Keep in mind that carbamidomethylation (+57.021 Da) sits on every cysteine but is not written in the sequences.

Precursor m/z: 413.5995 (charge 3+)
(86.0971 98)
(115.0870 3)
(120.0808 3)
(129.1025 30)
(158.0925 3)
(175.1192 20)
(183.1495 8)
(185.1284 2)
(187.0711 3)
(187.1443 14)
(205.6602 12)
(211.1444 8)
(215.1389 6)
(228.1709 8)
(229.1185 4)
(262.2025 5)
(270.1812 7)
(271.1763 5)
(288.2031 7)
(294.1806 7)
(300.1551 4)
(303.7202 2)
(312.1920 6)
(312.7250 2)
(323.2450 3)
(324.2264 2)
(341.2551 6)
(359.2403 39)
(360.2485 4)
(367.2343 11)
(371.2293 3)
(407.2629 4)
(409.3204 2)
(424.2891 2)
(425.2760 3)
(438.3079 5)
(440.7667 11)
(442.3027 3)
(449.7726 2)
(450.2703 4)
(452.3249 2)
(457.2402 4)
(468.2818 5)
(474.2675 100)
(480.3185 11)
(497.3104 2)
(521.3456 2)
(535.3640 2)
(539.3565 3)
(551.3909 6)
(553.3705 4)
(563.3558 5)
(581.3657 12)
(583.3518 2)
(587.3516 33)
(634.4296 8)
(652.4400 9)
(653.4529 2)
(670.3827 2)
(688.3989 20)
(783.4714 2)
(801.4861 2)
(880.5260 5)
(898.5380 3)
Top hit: VKLPLTIDALR - almost certain
Modified residues: none
Formula: C57H103N15O15
Calculated monoisotopic mass: 1237.7758 Da
Precursor mass error: +0.7 ppm
Cleavages seen: 9 of 10
Peak annotations: 175.1192 is y1 +R; 288.2031 is y2 +L; 359.2403 is y3 +A; 474.2675 is y4 +D; 587.3516 is y5 +I; 294.1806 is y5^2; 688.3989 is y6 +T; 801.4861 is y7 +L; 898.5380 is y8 +P; 449.7726 is y8^2; 228.1709 is b2 +VK; 341.2551 is b3 +L; 438.3079 is b4 +P; 551.3909 is b5 +L; 652.4400 is b6 +T; 158.0925 is y1-NH3; 271.1763 is y2-NH3; 457.2402 is y4-NH3; 670.3827 is y6-H2O; 783.4714 is y7-H2O; 497.3104 is y9-H2O^2; 211.1444 is b2-NH3; 323.2450 is b3-H2O; 324.2264 is b3-NH3; 634.4296 is b6-H2O; 185.1284 is internal AL; 187.0711 is internal DA; 187.1443 is internal LT-CO; 215.1389 is internal LT; 229.1185 is internal ID; 300.1551 is internal IDA; 312.1920 is internal PLT; 425.2760 is internal LPLT; 452.3249 is internal KLPL; 86.0971 is imm L/I; 360.2485 is y3 M+1; 653.4529 is b6 M+1

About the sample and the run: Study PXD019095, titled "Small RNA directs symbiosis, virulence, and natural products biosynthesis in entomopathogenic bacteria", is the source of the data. Source organism: Photorhabdus laumondii. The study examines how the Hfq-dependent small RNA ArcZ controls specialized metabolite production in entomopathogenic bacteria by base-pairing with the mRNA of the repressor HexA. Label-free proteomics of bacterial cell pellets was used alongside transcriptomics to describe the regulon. The protease here was trypsin. The instrument in this experiment was Q Exactive.